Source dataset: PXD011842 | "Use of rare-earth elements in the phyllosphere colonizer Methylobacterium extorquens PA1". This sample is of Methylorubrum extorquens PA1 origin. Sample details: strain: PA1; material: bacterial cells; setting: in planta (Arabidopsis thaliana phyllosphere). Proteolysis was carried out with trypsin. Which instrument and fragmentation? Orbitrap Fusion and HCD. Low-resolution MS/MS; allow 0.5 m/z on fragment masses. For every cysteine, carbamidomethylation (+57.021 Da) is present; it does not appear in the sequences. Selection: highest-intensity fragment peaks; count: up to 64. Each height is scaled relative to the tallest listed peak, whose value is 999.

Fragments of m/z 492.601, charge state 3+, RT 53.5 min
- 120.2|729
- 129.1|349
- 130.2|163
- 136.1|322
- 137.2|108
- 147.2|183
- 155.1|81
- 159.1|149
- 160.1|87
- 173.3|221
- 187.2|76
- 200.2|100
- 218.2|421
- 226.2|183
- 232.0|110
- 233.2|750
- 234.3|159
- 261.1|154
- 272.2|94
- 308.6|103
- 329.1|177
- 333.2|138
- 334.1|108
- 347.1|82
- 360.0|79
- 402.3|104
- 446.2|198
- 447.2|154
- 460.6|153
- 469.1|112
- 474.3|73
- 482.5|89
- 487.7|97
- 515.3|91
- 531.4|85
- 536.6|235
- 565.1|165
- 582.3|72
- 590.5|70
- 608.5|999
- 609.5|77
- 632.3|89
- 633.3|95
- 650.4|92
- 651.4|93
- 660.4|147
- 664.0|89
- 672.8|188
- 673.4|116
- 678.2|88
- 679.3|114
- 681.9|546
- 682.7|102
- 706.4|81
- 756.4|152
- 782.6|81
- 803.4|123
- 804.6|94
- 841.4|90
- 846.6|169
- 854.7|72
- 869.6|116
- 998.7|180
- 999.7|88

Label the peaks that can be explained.
120.2 is imm. F, 129.1 is y1-H2O, 147.2 is y1, 159.1 is imm. W, 200.2 is y2-H2O, 218.2 is y2, 233.2 is a2, 261.1 is b2, 329.1 is y3-H2O, 347.1 is y3, 474.3 is a5, 487.7 is y8++, 531.4 is y5, 536.6 is y9++, 608.5 is y11++, 660.4 is y6, 681.9 is y12++, 846.6 is y7

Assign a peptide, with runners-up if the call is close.
IFSGPKWEALEAK
Reliability: very strong

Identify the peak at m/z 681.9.
The peak at m/z 681.9 belongs to y12++, i.e. the last 12 residues (FSGPKWEALEAK), charge 2+.

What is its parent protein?
Transaldolase (tal, B7KTB0), residues 244 to 256.